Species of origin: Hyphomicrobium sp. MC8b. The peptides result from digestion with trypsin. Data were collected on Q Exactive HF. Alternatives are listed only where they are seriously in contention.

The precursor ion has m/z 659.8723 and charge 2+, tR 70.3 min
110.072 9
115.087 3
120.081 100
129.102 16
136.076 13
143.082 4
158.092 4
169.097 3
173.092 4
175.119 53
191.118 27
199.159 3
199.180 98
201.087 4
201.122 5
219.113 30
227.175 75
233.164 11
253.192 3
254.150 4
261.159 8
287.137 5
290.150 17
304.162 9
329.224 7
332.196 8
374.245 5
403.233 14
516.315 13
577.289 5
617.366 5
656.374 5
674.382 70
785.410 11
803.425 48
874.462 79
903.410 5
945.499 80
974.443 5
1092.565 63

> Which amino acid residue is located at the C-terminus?
R = arginine.

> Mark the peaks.
115.09: int(AA-CO), 120.08: imm. F, 143.08: int(AA), 158.09: y_1-NH3, 173.09: int(AE-CO), 175.12: y_1, 191.12: int(FA-CO), 199.18: a_2, 201.09: int(AE), 219.11: int(FA), 227.18: b_2, 233.16: int(LF-CO), 261.16: int(LF), 287.14: y_2-NH3, 290.15: int(FAA), 304.16: y_2, 332.20: int(LFA), 374.25: b_3, 403.23: y_3, 516.32: b_5, 617.37: y_5, 656.37: y_6-H2O, 674.38: y_6, 785.41: b_8-H2O, 803.43: b_8, 874.46: y_8, 945.50: y_9, 1092.57: y_10

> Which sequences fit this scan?
1) LLFAAEGTLVER (confidence 0.99)